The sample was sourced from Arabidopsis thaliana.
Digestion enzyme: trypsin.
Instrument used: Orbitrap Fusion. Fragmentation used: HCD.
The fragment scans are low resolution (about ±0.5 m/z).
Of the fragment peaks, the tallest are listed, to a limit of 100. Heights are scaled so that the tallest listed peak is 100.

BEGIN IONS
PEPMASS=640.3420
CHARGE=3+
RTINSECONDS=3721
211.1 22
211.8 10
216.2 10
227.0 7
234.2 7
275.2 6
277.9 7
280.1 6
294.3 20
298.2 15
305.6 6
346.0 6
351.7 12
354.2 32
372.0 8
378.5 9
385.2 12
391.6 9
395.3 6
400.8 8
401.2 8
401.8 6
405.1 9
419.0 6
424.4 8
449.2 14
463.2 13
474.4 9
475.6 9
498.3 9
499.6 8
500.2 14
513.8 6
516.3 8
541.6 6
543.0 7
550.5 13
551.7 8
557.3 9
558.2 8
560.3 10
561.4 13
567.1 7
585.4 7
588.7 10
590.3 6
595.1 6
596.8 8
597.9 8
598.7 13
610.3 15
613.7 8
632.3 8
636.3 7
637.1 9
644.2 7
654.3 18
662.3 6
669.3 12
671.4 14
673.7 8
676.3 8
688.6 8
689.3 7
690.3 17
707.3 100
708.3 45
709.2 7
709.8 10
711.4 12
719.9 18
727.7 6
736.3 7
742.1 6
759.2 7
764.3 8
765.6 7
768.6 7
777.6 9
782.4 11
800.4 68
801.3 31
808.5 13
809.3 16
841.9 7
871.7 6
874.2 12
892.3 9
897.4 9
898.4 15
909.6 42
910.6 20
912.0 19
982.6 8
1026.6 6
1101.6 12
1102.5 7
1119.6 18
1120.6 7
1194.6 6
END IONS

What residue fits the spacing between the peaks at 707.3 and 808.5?
A gap of 101.2 fits threonine (T), residue mass 101.0.

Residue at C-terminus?
K, lysine.

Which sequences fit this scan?
IPSLSSSQPLTTPFTQSK (firm)

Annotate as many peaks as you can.
* 211.1 = b2
* 216.2 = y2-H2O
* 234.2 = y2
* 280.1 = b3-H2O
* 298.2 = b3
* 305.6 = y5++
* 354.2 = y6++
* 449.2 = b9++
* 463.2 = y4
* 498.3 = b5
* 560.3 = y10++
* 585.4 = b6
* 610.3 = y5
* 654.3 = b7-H2O
* 689.3 = y6-H2O
* 690.3 = y6-NH3
* 707.3 = y6
* 708.3 = y6 isotope
* 711.4 = y13++
* 719.9 = b14-H2O++
* 782.4 = b8-H2O
* 800.4 = b8
* 801.3 = b8 isotope
* 808.5 = y7
* 897.4 = b9
* 909.6 = y8
* 910.6 = y8 isotope
* 1119.6 = y10
* 1120.6 = y10 isotope

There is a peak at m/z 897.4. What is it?
The signal at m/z 897.4 corresponds to b9, namely the first 9 residues (IPSLSSSQP), charge 1+.

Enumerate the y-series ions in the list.
y2, y4, y5, y6, y7, y8, y10 and y13.

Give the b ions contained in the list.
b2, b3, b5, b6, b8 and b9.